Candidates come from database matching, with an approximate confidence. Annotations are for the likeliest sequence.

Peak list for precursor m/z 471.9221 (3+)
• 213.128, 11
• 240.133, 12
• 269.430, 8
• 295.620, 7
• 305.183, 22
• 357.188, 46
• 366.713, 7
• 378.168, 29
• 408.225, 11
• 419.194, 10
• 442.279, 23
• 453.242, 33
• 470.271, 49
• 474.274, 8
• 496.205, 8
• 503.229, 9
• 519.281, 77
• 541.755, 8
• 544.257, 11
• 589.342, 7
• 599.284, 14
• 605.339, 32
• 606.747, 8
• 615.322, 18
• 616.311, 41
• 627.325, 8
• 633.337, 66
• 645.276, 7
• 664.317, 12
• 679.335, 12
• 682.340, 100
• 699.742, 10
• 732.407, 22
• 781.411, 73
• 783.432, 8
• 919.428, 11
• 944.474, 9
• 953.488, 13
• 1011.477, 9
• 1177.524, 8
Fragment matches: 305.18 -> y3 +ASK; 519.28 -> y5 +DV; 682.34 -> y6 +Y; 781.41 -> y7 +V; 944.47 -> y8 +Y; 357.19 -> b3 +KNN; 470.27 -> b4 +L; 633.34 -> b5 +Y; 732.41 -> b6 +V; 453.24 -> b4-NH3; 615.32 -> b5-H2O; 616.31 -> b5-NH3; 442.28 -> a4; 605.34 -> a5; 378.17 -> int(VYD)
Proposed sequence: KNNLYVYDVASK
Assignment confidence: probable, 90%
Could also be: none found
Calculated monoisotopic mass: 1412.7300 Da; Precursor error: +10.2 ppm; Intensity explained: 73%; Cleavages seen: 6 of 11; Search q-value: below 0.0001; Protein: Peptidase family S9B, dipeptidylpeptidase IV domain protein (Fjoh_1419, A5FK22); Position in protein: 156-167; Species: Flavobacterium johnsoniae; Observed mass: 1412.744 Da; Order taken from the database: K1-N3, D8-V9, A10-K12

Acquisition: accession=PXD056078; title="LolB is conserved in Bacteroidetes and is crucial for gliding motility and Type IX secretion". The sample derives from Flavobacterium johnsoniae. The digestion used trypsin. The experiment used timsTOF Pro as its mass spectrometer.